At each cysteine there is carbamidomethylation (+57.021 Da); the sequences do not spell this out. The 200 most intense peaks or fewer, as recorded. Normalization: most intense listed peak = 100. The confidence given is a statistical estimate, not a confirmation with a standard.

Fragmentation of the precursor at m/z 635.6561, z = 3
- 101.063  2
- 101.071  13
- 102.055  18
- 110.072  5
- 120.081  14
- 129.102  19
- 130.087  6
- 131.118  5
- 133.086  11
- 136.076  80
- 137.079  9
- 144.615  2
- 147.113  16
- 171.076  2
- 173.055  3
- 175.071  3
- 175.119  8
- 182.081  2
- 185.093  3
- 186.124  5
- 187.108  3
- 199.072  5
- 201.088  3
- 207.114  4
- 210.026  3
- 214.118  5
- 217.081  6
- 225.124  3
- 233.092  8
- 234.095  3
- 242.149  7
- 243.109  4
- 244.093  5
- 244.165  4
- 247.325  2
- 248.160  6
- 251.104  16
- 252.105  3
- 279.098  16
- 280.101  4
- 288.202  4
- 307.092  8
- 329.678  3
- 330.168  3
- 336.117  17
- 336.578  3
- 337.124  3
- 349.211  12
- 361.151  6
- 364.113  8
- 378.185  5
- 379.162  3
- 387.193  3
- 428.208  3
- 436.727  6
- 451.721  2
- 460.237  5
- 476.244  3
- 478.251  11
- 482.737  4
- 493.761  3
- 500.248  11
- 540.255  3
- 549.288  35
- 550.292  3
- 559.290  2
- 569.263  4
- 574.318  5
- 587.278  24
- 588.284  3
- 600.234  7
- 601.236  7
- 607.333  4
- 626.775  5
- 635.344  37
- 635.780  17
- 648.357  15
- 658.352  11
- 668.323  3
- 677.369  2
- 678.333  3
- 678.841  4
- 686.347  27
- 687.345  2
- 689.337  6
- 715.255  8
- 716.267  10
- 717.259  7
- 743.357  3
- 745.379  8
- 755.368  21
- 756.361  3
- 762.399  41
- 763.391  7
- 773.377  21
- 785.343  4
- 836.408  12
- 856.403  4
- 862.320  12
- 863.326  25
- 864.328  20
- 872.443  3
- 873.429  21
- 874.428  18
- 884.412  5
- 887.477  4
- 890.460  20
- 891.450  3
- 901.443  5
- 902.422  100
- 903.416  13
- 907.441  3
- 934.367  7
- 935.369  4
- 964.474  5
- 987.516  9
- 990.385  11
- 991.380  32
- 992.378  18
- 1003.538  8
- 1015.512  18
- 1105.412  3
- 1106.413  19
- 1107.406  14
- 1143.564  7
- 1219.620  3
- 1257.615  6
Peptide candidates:
  DRIDSVSQ(deam)LQNVAETTK (99%)
PTMs: deamidation on Q8 | Calculated mass: 1903.9487 Da | Error: -1.2 ppm | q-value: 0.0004 | Precursor neutral mass: 1903.946 Da
Peak annotations: b8 902.42, y7 762.40, y5 549.29, b6 686.35, b5 587.28, b7-18 755.37, y8-17 873.43, b7 773.38, y8 890.46, y1-18 129.10, b9 1015.51, a8 874.43, Imm-E 102.06, y1 147.11, y6 648.36, Imm-Q 101.07, y3 349.21, b4 500.25, y4 478.25, a6 658.35, a9 987.52, y7-17 745.38, y9 1003.54, internal LQ 242.15, b10 1143.56, y1-17 130.09, y2 248.16, internal SQ(deam) 217.08, y8-18^2+ 436.73, b11 1257.62, b8-18 884.41, internal SQ(deam)-18 199.07, b7-18^2+ 378.19, internal NV-28 186.12, y4-18 460.24, internal NV 214.12, internal QN 243.11, b5-18 569.26, b12^2+ 678.84, b7^2+ 387.19, y5 iso1 550.29, internal SV 187.11, y9-17^2+ 493.76, y8-18 872.44, y11 1219.62, internal AE 201.09, b5 iso1 588.28, internal SQ(deam)L 330.17, b6 iso1 687.35

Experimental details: Source species: Saccharomyces cerevisiae. Experimental condition: material: mitochondria. The proteins had been digested by trypsin. Instrument for these spectra: Orbitrap Exploris 480.